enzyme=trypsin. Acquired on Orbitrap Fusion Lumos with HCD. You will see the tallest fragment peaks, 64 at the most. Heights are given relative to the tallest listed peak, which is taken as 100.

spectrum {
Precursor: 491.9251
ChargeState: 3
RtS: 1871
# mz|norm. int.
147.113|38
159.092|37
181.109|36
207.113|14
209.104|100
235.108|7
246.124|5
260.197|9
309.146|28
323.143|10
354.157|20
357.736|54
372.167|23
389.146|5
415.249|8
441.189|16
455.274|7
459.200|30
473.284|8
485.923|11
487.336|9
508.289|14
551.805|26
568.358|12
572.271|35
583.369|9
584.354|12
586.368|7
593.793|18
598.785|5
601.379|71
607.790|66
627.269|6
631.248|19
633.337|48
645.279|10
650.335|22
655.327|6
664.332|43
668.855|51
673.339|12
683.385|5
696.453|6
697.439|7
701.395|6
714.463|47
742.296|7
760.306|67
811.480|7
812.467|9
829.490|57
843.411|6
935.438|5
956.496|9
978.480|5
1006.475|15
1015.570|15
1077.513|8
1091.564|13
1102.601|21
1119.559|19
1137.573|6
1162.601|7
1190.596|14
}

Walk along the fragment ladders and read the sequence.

Since the precursor at m/z 491.9251 has charge 3+, its neutral mass is 1472.753 Da.

Series: y; read from: C-terminus; start: water plus a proton (19.018):
y1 147.113: +128.095 = K
y2 260.197: +113.084 = L/I
y4 487.336: +227.139 = a gap, perhaps A + R, or L/I + N, or Q + V
y5 601.379: +114.043 = N
y6 714.463: +113.084 = L/I
y7 829.490: +115.027 = D
y8 1015.570: +186.080 = W
y9 1102.601: +87.031 = S
Whole peptide (MH+) minus the last y ion: 371.16 = an unread stretch

b series from the N-terminal end, starting value H+ (1.007):
b2 209.104: +208.097 = a gap, perhaps A + H
b3 372.167: +163.063 = Y
b4 459.200: +87.033 = S
b5 645.279: +186.079 = W
b6 760.306: +115.027 = D

Combined: (208.097 Da)YSWDLN(227.139 Da)LK. These steps give only the mass of each gap. Any L could be I.

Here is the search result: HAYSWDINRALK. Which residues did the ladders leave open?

208.097 Da is HA, whose residues add up to 208.096.
227.139 Da is RA, whose residues add up to 227.138.
Peptide mass: 1472.752 Da (calculated).

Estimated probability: 99%
Assigned peaks:
147.11 → y1+
159.09 → W immonium
181.11 → a2+
207.11 → int AY-CO
209.10 → b2+
235.11 → int AY
260.20 → y2+
323.14 → b5++
354.16 → b3-H2O+
357.74 → y6++
372.17 → b3+
389.15 → int SWD
415.25 → y7++
441.19 → b4-H2O+
455.27 → int INRA
459.20 → b4+
485.92 → precursor-H2O+++
487.34 → y4+
508.29 → y8++
551.81 → y9++
572.27 → b9++
584.35 → y5-NH3+
598.79 → b10-H2O++
601.38 → y5+
607.79 → b10++
627.27 → b5-H2O+
633.34 → y10++
645.28 → b5+
655.33 → b11-H2O++
664.33 → b11++
668.86 → y11++
697.44 → y6-NH3+
714.46 → y6+
742.30 → b6-H2O+
760.31 → b6+
811.48 → y7-H2O+
812.47 → y7-NH3+
829.49 → y7+
1015.57 → y8+
1102.60 → y9+